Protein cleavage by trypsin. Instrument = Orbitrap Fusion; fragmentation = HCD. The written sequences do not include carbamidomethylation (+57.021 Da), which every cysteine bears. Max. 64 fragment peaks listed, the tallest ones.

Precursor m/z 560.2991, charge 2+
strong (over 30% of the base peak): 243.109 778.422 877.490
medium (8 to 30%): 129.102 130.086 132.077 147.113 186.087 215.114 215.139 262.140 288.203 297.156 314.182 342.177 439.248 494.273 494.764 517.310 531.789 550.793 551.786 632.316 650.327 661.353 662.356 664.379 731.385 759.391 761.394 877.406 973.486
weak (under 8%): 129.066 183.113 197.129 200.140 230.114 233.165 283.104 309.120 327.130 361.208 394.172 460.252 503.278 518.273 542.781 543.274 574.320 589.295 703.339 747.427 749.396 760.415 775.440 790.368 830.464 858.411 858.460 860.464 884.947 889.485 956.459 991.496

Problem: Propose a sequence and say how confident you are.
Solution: GGQVNFRVDK - 0.99

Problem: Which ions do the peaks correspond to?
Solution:
y_1-H2O 129.102
y_1-NH3 130.086
y_1 147.113
int GQ 186.087
a_3 215.114
b_3 243.109
y_2 262.140
a_4 314.182
b_4 342.177
y_3 361.208
y_7 2+ 439.248
y_8-H2O 2+ 494.273
y_8-NH3 2+ 494.764
y_8 2+ 503.278
y_4 517.310
int FRVD 518.273
y_9 2+ 531.789
precursor-NH3 2+ 551.786
y_5 664.379
b_7 759.391
y_6-H2O 760.415
y_6-NH3 761.394
y_6 778.422
a_8 830.464
b_8 858.460
y_7-NH3 860.464
y_7 877.490
b_9-NH3 956.459
b_9 973.486

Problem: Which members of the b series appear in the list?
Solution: b3, b4, b7, b8 and b9.

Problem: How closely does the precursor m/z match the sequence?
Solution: Using the theoretical m/z of 560.2989, one obtains an error of +0.3 ppm.